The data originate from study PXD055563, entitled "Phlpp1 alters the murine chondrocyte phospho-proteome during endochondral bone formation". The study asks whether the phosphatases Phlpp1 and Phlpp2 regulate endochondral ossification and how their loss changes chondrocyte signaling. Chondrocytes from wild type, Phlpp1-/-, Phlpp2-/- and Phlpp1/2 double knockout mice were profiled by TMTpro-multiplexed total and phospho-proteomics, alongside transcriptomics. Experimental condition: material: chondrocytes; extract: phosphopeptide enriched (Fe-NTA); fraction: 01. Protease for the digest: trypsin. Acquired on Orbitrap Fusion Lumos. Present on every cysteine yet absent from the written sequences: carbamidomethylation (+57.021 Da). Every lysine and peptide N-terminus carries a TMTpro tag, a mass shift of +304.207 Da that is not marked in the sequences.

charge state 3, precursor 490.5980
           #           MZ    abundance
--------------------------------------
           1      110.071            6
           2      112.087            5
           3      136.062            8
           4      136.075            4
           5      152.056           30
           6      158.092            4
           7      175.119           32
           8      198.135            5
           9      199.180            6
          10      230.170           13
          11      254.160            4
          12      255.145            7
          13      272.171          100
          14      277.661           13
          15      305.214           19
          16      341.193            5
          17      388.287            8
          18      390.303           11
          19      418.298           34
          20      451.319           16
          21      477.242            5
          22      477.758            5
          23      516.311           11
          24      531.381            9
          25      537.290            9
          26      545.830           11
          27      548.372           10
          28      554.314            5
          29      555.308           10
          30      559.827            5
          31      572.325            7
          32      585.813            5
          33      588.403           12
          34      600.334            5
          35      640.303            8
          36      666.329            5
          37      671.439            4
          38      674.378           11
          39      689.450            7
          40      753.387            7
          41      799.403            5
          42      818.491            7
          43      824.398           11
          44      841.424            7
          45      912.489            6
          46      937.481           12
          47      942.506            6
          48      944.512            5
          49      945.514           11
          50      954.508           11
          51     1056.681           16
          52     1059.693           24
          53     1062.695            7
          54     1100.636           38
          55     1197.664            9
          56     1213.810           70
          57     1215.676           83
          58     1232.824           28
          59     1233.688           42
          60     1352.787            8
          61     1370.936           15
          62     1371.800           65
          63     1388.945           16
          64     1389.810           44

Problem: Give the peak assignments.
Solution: imm R-NH3 at 112.087; y1-NH3 at 158.092; y1 at 175.119; y2-H2O at 254.160; y2-NH3 at 255.145; y2 at 272.171; y5-H3PO4^2+ at 277.661; whole tag at 305.214; y3-H3PO4 at 341.193; a1 at 390.303; b1 at 418.298; y9-H3PO4^2+ at 477.758; b7^2+ at 516.311; b2 at 531.381; y5-H3PO4 at 554.314; b3 at 588.403; b4-H2O at 671.439; b4 at 689.450; b5 at 818.491; y8-H3PO4 at 841.424; y9-H3PO4 at 954.508; b8-H3PO4 at 1100.636

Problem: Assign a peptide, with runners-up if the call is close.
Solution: ILGTEGRS[Phospho]PR
Estimated confidence: 99%
Alternative assignments: none

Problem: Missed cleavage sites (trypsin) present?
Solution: The peptide has 1, after R7.

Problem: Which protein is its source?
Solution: Nuclear pore complex protein Nup107 (Nup107, Q8BH74), residues 80 to 89.